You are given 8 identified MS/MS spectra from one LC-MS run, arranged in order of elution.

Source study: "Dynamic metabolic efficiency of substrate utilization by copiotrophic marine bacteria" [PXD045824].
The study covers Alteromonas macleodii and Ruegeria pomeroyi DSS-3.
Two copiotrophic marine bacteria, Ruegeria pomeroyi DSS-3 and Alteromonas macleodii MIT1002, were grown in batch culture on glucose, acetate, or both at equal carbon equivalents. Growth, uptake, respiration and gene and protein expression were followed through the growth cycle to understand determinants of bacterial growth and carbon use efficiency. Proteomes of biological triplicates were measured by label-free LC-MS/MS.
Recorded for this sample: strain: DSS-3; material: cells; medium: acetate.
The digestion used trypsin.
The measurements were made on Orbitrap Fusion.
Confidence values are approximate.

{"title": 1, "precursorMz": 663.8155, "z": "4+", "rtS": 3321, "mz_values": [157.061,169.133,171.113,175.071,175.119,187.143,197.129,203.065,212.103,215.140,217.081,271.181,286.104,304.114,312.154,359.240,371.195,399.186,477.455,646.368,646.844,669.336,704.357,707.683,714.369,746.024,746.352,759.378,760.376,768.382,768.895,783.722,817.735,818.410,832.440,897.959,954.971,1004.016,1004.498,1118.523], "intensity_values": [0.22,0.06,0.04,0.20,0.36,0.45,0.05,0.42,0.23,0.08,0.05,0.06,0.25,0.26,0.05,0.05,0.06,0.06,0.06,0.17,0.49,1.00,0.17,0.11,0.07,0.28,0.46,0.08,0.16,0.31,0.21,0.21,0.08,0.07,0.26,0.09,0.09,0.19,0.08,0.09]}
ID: SDTIDDPNMKQDGGGHQVSEPLRR
How sure: confident, 99%
Chemical formula: C107H174N36O41S
Monoisotopic mass: 2651.2358 Da
Taxon: Ruegeria pomeroyi
Order not shown by the fragments: S1-D2, G13-E20, P21-R23
Labelled peaks: a(2) at 175.071, y(1) at 175.119, int. TI-CO at 187.143, int. TI-H2O at 197.129, b(2) at 203.065, int. PN at 212.103, int. TI at 215.140, int. DT at 217.081, y(4)(2+) at 271.181, b(3)-H2O at 286.104, b(3) at 304.114, b(4)-H2O at 399.186, y(12)(2+) at 646.844, y(18)(3+) at 669.336, y(13)(2+) at 704.357, y(19)(3+) at 707.683, y(20)(3+) at 746.024, y(14)-H2O(2+) at 759.378, y(14)(2+) at 768.382, y(21)(3+) at 783.722, y(15)(2+) at 832.440, y(16)(2+) at 897.959, y(17)(2+) at 954.971, y(20)(2+) at 1118.523

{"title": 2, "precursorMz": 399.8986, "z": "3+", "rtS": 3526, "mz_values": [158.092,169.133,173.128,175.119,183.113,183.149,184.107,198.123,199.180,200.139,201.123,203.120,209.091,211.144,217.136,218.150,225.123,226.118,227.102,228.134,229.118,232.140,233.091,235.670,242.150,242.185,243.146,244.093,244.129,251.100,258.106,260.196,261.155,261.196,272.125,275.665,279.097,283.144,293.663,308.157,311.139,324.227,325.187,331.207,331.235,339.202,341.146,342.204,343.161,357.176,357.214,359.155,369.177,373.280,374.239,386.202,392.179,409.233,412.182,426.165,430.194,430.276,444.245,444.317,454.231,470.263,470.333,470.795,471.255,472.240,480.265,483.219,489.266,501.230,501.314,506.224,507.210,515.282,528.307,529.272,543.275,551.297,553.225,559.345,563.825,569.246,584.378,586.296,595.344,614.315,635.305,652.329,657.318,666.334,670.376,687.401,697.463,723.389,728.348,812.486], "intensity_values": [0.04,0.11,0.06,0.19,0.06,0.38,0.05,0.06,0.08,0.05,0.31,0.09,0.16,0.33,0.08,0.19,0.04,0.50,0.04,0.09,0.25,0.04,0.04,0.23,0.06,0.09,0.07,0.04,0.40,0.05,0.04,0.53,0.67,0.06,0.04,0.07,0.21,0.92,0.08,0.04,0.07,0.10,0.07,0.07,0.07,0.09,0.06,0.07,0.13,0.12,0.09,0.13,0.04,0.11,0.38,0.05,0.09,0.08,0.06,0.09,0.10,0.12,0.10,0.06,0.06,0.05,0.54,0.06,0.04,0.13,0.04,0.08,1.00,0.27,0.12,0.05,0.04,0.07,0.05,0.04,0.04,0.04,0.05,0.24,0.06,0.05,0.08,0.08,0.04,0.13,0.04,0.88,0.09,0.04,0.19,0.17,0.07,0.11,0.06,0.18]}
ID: AADKDINPILK
How sure: confident, 99%
Chemical formula: C53H92N14O17
Monoisotopic mass: 1196.6765 Da
Taxon: Ruegeria pomeroyi
Order not shown by the fragments: L10-K11
Labelled peaks: y(4)(2+) at 235.670, y(2)-H2O at 242.185, b(3) at 258.106, y(2) at 260.196, b(4)-NH3 at 369.177, y(3) at 373.280, b(4) at 386.202, y(4) at 470.333, y(8)(2+) at 470.795, b(5)-H2O at 483.219, b(5) at 501.230, y(9)(2+) at 528.307, y(10)(2+) at 563.825, y(5) at 584.378, b(6) at 614.315, y(6) at 697.463, y(7) at 812.486
Looks chimeric with: LQDLIAK [z=2] - y(2) at 218.150, b(2) at 242.150, y(3) at 331.235, b(3) at 357.176, y(4) at 444.317, b(4) at 470.263, y(5) at 559.345, y(6) at 687.401

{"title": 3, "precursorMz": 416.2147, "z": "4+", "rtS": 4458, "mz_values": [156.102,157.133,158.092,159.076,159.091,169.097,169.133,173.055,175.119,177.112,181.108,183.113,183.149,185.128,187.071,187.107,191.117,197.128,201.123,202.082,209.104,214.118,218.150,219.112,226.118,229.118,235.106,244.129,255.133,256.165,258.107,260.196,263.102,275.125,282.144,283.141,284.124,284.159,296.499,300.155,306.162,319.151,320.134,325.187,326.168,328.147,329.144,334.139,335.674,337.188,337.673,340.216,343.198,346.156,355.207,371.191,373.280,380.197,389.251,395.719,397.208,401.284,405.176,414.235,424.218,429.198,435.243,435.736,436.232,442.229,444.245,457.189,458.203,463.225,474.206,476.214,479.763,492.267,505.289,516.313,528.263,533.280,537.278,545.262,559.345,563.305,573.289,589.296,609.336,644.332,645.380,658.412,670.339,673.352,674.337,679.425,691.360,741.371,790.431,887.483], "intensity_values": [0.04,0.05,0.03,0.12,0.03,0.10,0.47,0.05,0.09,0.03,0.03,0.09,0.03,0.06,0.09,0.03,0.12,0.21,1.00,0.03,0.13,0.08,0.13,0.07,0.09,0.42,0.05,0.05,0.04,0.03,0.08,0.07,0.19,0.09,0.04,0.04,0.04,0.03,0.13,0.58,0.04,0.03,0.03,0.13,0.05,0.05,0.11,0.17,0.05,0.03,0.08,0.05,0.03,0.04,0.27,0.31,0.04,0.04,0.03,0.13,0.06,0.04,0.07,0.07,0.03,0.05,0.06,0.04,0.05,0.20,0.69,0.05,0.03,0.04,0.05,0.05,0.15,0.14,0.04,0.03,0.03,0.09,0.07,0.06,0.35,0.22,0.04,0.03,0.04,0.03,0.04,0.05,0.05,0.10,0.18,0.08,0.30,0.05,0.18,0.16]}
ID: DLAAAFDAPVQAHHAK
How sure: confident, 99%
Chemical formula: C74H112N22O22
Monoisotopic mass: 1660.8322 Da
Taxon: Ruegeria pomeroyi
Order not shown by the fragments: D1-L2, A15-K16
Labelled peaks: int. LA-CO at 157.133, int. DA-CO at 159.076, int. AP at 169.097, int. PV-CO at 169.133, int. AH-CO at 181.108, int. LA at 185.128, int. DA at 187.071, int. AF-CO at 191.117, int. PV at 197.128, a(2) at 201.123, int. AH at 209.104, int. AAA at 214.118, y(2) at 218.150, int. AF at 219.112, b(2) at 229.118, int. FD-CO at 235.106, int. LAA at 256.165, int. FD at 263.102, int. HH at 275.125, b(3)-H2O at 282.144, int. DAP at 284.124, y(8)(3+) at 296.499, b(3) at 300.155, int. PVQ at 325.187, int. AFD at 334.139, y(6)-NH3(2+) at 337.673, a(4) at 343.198, y(3) at 355.207, b(4) at 371.191, y(7)(2+) at 395.719, int. AAFD at 405.176, a(5) at 414.235, b(5)-H2O at 424.218, y(8)-NH3(2+) at 435.736, int. VQAH at 436.232, b(5) at 442.229, y(8)(2+) at 444.245, y(9)(2+) at 479.763, y(4) at 492.267, int. PVQAH at 533.280, y(10)(2+) at 537.278, y(5) at 563.305, b(6) at 589.296, int. PVQAHH at 670.339, y(6)-NH3 at 674.337, y(6) at 691.360, y(7) at 790.431, y(8) at 887.483
Looks chimeric with: DGVGELLK [z=2] - b(2) at 173.055, y(2) at 260.196, b(4) at 329.144, y(3) at 373.280, y(5) at 559.345, y(6) at 658.412

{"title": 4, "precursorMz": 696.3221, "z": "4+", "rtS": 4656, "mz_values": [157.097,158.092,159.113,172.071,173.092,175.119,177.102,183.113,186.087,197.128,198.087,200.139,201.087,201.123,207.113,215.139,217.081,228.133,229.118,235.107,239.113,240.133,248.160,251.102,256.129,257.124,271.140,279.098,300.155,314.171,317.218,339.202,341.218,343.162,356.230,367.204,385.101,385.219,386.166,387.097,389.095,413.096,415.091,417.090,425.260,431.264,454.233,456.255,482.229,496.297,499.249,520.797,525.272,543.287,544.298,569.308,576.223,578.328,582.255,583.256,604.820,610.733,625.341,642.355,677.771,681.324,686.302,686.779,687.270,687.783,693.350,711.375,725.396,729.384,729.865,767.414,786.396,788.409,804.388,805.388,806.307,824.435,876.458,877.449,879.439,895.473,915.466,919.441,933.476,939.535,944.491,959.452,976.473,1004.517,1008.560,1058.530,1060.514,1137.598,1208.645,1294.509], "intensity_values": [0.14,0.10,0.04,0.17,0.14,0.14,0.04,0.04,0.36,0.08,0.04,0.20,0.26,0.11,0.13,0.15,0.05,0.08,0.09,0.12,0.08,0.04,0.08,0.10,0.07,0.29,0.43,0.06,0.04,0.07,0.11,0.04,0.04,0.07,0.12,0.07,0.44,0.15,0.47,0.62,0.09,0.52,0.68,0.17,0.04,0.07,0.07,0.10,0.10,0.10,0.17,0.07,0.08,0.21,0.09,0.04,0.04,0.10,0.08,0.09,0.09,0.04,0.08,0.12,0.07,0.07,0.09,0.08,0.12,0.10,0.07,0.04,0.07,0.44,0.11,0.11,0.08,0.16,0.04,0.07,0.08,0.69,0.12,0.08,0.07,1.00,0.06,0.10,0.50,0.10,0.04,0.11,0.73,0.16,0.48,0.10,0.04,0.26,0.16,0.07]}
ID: VGNIDYAEAHEGYSGNTAGFSVSAHTK
How sure: fairly confident, 90%
Chemical formula: C120H176N34O43
Monoisotopic mass: 2781.2631 Da
Taxon: Ruegeria pomeroyi
Order not shown by the fragments: V1-G2, I4-D5, Y6-T17, T26-K27
Labelled peaks: b(2) at 157.097, y(2) at 248.160, b(3) at 271.140, y(3) at 385.219, y(4) at 456.255, b(5)-NH3 at 482.229, b(5) at 499.249, y(5)-H2O at 525.272, y(5) at 543.287, y(6) at 642.355, y(7)-H2O at 711.375, y(7) at 729.384, y(8) at 876.458, y(9)-H2O at 915.466, y(9) at 933.476, y(10) at 1004.517

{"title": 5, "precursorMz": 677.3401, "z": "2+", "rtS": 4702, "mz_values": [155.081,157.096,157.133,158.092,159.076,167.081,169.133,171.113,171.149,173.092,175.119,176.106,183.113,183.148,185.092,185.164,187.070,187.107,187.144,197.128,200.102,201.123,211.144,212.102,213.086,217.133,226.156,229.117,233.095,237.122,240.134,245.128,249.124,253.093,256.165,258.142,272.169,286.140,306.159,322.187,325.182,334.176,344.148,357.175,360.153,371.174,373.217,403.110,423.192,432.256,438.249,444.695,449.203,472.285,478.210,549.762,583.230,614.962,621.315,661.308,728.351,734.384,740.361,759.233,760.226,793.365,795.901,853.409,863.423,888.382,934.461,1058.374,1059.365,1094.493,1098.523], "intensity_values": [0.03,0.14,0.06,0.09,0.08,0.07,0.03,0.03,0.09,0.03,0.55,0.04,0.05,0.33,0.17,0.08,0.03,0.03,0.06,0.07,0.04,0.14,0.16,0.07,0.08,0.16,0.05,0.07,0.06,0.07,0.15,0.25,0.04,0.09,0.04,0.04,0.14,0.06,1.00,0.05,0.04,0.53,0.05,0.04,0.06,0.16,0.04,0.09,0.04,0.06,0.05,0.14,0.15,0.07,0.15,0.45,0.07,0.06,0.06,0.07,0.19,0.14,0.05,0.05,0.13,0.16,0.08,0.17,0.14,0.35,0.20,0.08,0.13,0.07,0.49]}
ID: VGVPIC(cam)HLGDMR
How sure: confident, 99%
Chemical formula: C57H96N18O16S2
Monoisotopic mass: 1352.6693 Da
Taxon: Ruegeria pomeroyi
Order not shown by the fragments: V1-G2, P4-I5, H7-L8, G9-D10
Labelled peaks: b(2) at 157.096, y(1)-NH3 at 158.092, y(1) at 175.119, b(3) at 256.165, int. LGD at 286.140, y(2) at 306.159, int. PIC(cam) at 371.174, y(7)(2+) at 444.695, y(4) at 478.210, y(9)(2+) at 549.762, int. PIC(cam)HL at 621.315, y(6) at 728.351, y(7) at 888.382, y(9) at 1098.523

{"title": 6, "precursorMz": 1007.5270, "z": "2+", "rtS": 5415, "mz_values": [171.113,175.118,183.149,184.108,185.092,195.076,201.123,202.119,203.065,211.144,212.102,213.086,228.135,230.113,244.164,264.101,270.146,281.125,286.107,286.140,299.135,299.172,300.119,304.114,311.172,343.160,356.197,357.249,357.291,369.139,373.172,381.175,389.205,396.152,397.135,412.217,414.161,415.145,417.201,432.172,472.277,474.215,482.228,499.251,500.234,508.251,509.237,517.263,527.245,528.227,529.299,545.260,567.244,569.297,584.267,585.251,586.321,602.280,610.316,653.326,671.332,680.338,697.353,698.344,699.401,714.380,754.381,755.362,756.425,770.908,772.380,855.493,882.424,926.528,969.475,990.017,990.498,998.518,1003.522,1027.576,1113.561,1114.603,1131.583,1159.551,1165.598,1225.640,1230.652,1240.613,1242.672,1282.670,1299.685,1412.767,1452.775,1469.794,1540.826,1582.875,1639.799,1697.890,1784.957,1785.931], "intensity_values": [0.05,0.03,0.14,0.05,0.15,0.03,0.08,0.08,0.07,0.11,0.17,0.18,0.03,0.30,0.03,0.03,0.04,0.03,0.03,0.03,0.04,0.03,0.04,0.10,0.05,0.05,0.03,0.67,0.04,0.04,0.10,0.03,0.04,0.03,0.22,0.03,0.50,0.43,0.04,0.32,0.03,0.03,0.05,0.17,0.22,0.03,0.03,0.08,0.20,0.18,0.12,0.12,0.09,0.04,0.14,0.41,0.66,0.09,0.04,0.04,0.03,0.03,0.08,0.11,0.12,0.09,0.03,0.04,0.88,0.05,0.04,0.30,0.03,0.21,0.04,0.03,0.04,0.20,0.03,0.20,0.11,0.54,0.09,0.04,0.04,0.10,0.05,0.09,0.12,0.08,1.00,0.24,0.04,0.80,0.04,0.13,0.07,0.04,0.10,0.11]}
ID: QTSDIGLGQSTAVGIGGDPIK
How sure: confident, 99%
Chemical formula: C85H144N24O32
Monoisotopic mass: 2013.0378 Da
Taxon: Ruegeria pomeroyi
Order not shown by the fragments: Q1-T2, P19-K21
Labelled peaks: int. IG at 171.113, int. PI-CO at 183.149, a(2) at 202.119, int. SD at 203.065, int. PI at 211.144, b(2)-H2O at 212.102, b(2)-NH3 at 213.086, int. GLG at 228.135, b(2) at 230.113, int. DIG at 286.140, b(3)-H2O at 299.135, int. LGQ at 299.172, b(3)-NH3 at 300.119, int. TSD at 304.114, int. IGGD at 343.160, y(3) at 357.249, int. SDIG at 373.172, b(4)-H2O at 414.161, b(4)-NH3 at 415.145, b(4) at 432.172, y(4) at 472.277, a(5) at 517.263, b(5)-H2O at 527.245, b(5)-NH3 at 528.227, y(5) at 529.299, b(5) at 545.260, y(6)-NH3 at 569.297, b(6)-H2O at 584.267, b(6)-NH3 at 585.251, y(6) at 586.321, b(6) at 602.280, b(7)-H2O at 697.353, b(7)-NH3 at 698.344, y(7) at 699.401, b(8)-H2O at 754.381, b(8)-NH3 at 755.362, y(8) at 756.425, b(8) at 772.380, y(9) at 855.493, b(9)-H2O at 882.424, y(10) at 926.528, b(10)-H2O at 969.475, p-H2O(2+) at 998.518, y(11) at 1027.576, y(12) at 1114.603, b(12) at 1159.551, y(13)-NH3 at 1225.640, b(13)-H2O at 1240.613, y(13) at 1242.672, y(14)-NH3 at 1282.670, y(14) at 1299.685, y(15) at 1412.767, y(16)-NH3 at 1452.775, y(16) at 1469.794, y(17) at 1582.875, b(18)-H2O at 1639.799, y(18) at 1697.890, y(19) at 1784.957

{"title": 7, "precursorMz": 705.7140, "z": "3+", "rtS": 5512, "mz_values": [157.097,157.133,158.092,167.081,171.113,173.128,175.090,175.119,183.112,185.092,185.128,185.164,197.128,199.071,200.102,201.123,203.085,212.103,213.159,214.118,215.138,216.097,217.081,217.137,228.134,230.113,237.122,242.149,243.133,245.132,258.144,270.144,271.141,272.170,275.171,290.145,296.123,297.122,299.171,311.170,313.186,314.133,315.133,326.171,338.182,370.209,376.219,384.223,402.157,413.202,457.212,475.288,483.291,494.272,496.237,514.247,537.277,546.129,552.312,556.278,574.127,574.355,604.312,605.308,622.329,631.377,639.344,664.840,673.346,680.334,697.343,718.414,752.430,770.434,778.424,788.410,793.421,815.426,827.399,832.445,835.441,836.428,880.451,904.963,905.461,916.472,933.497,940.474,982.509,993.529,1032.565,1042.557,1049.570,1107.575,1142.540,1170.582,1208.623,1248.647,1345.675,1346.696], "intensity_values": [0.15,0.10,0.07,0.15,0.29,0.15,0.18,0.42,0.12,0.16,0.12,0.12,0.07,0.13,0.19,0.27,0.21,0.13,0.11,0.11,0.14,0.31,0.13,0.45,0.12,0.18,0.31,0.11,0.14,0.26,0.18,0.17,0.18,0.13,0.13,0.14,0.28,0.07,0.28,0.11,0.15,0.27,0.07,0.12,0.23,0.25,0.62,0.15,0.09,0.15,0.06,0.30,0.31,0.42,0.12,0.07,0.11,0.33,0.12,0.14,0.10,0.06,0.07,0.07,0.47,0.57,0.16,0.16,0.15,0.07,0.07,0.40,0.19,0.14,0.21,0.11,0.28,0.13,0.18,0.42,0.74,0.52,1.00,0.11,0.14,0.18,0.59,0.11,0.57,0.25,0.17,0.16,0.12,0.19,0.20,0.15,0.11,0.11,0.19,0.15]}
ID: VAQALSSLPSEVTNSGVVTQK
How sure: confident, 99%
Chemical formula: C90H155N25O33
Monoisotopic mass: 2114.1219 Da
Taxon: Ruegeria pomeroyi
Order not shown by the fragments: V1-A2, S6-L8, S10-E11, Q20-K21
Labelled peaks: b(2) at 171.113, y(2)-NH3 at 258.144, int. AQA at 271.141, y(2) at 275.171, int. PSE-H2O at 296.123, b(3) at 299.171, int. QAL at 313.186, int. PSE at 314.133, b(4) at 370.209, y(3) at 376.219, int. AQAL at 384.223, int. PSEV at 413.202, y(4) at 475.288, b(5) at 483.291, int. PSEVT at 514.247, b(6)-H2O at 552.312, y(5) at 574.355, y(6) at 631.377, b(7)-H2O at 639.344, y(13)-NH3(2+) at 664.840, y(13)(2+) at 673.346, y(7) at 718.414, b(8)-H2O at 752.430, b(8) at 770.434, y(8)-NH3 at 815.426, y(8) at 832.445, y(9)-NH3 at 916.472, y(9) at 933.497, y(10) at 1032.565, y(12) at 1248.647
Looks chimeric with: MIETVSENAC(cam)FGGVQGVYR [z=3] - y(1) at 175.119, b(2) at 245.132, y(2) at 338.182, y(4) at 494.272, y(5) at 622.329, y(7) at 778.424, y(8) at 835.441, y(9) at 982.509, y(10) at 1142.540

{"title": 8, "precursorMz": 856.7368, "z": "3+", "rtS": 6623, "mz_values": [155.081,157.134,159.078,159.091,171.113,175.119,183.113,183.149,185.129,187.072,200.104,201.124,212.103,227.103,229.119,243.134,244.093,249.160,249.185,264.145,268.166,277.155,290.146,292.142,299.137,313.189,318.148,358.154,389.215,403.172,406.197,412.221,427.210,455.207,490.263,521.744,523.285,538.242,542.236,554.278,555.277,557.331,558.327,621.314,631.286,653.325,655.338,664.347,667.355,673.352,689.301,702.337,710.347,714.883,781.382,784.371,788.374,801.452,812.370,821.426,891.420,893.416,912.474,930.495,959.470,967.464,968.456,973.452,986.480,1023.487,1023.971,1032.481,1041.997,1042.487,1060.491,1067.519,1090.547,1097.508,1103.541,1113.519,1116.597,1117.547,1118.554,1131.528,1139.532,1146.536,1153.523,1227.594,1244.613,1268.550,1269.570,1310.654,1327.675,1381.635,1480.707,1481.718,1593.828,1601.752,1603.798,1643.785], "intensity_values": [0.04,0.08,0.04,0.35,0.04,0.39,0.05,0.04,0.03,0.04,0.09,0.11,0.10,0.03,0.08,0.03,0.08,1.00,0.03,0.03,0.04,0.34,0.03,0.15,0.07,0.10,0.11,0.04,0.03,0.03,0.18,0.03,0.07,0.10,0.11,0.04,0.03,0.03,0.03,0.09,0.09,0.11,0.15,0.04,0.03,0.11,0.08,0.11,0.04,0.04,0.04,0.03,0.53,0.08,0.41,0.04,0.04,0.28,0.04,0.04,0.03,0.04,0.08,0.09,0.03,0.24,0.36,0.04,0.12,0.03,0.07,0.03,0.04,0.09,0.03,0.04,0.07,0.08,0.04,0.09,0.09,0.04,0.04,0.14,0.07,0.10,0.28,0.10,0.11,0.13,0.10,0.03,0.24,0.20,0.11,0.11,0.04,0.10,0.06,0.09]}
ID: YIEVEPGHYVLDGEWAGYTVDR
How sure: confident, 99%
Chemical formula: C118H166N28O37
Monoisotopic mass: 2567.1969 Da
Taxon: Ruegeria pomeroyi
Order not shown by the fragments: Y1-I2, E5-G7, G13-E14
Labelled peaks: int. PG at 155.081, int. GE-CO at 159.078, imm W at 159.091, y(1) at 175.119, int. TV-H2O at 183.113, int. GE at 187.072, int. TV at 201.124, int. EP at 227.103, int. EV at 229.119, int. IE at 243.134, a(2) at 249.160, b(2) at 277.155, y(2) at 290.146, int. PGH at 292.142, y(3) at 389.215, b(3) at 406.197, int. PGHY at 455.207, y(4) at 490.263, y(5) at 653.325, int. PGHYVL at 667.355, y(6) at 710.347, y(7) at 781.382, b(7) at 788.374, y(8) at 967.464, y(18)-NH3(2+) at 1023.971, y(18)(2+) at 1032.481, y(20)(2+) at 1146.536, y(10) at 1153.523, y(11) at 1268.550, y(12) at 1381.635, y(13) at 1480.707, y(13) M+1 at 1481.718, b(14) at 1601.752, y(14) at 1643.785